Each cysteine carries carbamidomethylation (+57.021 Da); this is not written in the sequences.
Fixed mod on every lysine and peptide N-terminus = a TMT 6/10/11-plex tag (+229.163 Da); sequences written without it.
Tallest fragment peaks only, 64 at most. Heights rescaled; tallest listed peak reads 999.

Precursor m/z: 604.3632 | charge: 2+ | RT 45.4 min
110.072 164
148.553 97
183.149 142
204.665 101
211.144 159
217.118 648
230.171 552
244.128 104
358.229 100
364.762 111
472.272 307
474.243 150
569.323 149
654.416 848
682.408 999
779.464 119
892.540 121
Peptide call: QGGPIPIVPT, 99%
PTMs: only the fixed ones
Chemical formula: C53[13C]4H95N12[15N]O15
Monoisotopic mass: 1206.7175 Da
Precursor mass error: -4.7 ppm
Matched intensity: 85%
Cleavages seen: 7 of 9
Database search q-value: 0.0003
Protein match: glutamate dehydrogenase [NAD(P)(+)] (glud1b, Q6P3L9)
Residues: 465-474
Protein's organism: Danio rerio
Neutral mass: 1206.712 Da
Peptide ends: one end was not made by the enzyme
Order taken from the database: P9-T10
Annotation: 183.149 int(PI-CO), 211.144 int(PI), 217.118 y2+, 230.171 tag ion, 358.229 b1+, 472.272 b3+, 569.323 b4+, 654.416 a5+, 682.408 b5+, 779.464 b6+, 892.540 b7+

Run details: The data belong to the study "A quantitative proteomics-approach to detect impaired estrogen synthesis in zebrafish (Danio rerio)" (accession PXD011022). The sample originates from Danio rerio. Recorded for this sample: material: liver; time: 21 days exposure. Digestion of the proteins employed trypsin. The data come from Q Exactive.